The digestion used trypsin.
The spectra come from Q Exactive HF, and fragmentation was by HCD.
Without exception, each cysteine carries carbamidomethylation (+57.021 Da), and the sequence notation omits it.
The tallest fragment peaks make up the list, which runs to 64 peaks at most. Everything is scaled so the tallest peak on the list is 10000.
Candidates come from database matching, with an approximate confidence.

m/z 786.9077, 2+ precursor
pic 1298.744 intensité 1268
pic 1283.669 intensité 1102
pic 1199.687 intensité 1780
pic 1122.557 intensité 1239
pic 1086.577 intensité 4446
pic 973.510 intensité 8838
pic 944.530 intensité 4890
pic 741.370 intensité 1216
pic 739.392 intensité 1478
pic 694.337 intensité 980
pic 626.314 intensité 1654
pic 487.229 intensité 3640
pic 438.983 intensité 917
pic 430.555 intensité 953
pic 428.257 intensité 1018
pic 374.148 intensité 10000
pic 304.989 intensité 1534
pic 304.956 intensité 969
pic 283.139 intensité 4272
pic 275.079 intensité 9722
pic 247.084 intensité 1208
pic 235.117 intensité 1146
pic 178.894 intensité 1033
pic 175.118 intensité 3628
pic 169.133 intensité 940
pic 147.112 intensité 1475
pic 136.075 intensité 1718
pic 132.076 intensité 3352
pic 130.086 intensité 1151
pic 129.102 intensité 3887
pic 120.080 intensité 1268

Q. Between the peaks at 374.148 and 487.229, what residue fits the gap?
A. The distance between the peaks is 113.081, which fits the residue mass of leucine or isoleucine (L/I), 113.084.

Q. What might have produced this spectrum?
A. {"NCVILPHIGSATYK": 0.99}

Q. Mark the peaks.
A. b3 at 374.148, b2 at 275.079, y9 at 973.510, y10 at 1086.577, y1-H2O at 129.102, b4 at 487.229, y11 at 1199.687, imm(Y) at 136.075, y6 at 626.314, y7 at 739.392, y1 at 147.112, y12 at 1298.744, a2 at 247.084, y1-NH3 at 130.086, internal PH at 235.117